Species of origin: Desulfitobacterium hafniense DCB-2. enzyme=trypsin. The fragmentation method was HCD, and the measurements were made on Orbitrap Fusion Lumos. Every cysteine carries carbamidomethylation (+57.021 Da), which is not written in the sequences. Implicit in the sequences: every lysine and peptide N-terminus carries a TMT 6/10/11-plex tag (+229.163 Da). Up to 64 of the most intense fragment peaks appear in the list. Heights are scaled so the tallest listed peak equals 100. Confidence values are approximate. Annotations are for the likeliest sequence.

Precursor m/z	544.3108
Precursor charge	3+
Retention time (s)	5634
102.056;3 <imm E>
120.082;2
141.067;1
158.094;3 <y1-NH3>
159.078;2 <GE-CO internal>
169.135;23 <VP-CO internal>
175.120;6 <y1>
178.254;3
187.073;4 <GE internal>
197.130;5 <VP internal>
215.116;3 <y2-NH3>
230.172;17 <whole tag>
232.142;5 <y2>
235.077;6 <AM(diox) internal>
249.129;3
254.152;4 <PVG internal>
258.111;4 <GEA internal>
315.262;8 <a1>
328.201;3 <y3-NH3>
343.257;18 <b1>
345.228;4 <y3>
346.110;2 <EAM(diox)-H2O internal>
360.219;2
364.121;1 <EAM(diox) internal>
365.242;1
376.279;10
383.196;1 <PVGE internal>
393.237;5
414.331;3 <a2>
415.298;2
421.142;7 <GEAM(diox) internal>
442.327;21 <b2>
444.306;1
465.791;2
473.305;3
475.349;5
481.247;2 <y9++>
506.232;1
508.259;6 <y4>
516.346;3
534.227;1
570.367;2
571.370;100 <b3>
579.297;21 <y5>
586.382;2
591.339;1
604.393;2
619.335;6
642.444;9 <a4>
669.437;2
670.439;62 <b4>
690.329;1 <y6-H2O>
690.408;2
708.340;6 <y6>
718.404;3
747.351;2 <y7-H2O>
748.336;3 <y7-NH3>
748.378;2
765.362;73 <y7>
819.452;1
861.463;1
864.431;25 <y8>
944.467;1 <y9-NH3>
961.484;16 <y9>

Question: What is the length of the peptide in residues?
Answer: Peptide length = 13 residues.

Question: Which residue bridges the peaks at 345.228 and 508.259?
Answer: The spacing of 163.031 matches methionine (M) with dioxidation, whose residue mass is 163.030.

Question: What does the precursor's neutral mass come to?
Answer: A neutral mass of 1629.911 Da follows from (m/z − 1.00728) × 3.

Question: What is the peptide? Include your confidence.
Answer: IVEVPVGEAM(diox)IGR
Posterior probability: 0.90

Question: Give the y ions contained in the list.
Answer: y1, y2, y3, y4, y5, y6, y7, y8 and y9.

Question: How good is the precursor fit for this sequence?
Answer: theoretical_mz=544.3060; error=+8.7 ppm.